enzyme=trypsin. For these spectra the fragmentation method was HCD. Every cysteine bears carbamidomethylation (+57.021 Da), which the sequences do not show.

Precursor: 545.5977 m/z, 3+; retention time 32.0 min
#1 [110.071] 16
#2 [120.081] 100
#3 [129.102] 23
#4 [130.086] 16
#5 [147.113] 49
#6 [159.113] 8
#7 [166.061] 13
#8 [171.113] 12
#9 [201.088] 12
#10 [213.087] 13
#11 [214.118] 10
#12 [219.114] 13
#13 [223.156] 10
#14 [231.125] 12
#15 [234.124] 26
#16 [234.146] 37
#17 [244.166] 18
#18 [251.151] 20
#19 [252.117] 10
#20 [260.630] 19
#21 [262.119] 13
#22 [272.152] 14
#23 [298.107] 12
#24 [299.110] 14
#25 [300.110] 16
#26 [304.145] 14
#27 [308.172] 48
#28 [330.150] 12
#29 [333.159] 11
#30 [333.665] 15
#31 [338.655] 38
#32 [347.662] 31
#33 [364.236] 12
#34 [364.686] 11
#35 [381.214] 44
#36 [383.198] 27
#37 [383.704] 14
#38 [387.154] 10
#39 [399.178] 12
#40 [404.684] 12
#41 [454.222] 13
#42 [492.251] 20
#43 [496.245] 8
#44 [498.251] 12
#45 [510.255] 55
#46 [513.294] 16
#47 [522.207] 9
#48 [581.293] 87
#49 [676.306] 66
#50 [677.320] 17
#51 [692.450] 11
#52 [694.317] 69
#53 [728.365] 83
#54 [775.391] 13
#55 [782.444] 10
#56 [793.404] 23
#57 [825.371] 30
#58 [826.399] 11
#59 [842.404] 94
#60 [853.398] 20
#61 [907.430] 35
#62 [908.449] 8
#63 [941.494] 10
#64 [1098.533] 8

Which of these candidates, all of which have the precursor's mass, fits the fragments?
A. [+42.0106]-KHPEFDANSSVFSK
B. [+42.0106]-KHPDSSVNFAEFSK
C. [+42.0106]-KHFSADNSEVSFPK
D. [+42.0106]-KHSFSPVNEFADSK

Candidate B.

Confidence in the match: 0.99
Matched peaks: 110.071: H immonium, 120.081: F immonium, 129.102: y1-H2O, 130.086: y1-NH3, 147.113: y1, 171.113: b1, 201.088: int. AE, 213.087: int. PD, 214.118: int. VN, 219.114: int. FA, 234.124: int. NF-CO, 234.146: y2, 252.117: b4-NH3++, 260.630: b4++, 262.119: int. NF, 304.145: b5++, 308.172: b2, 333.159: int. NFA, 338.655: b6-H2O++, 347.662: b6++, 364.686: y6++, 381.214: y3, 387.154: int. PDSS, 454.222: b8++, 492.251: y4-H2O, 510.255: y4, 581.293: y5, 676.306: b6-H2O, 694.317: b6, 728.365: y6, 825.371: y7-NH3, 842.404: y7, 907.430: b8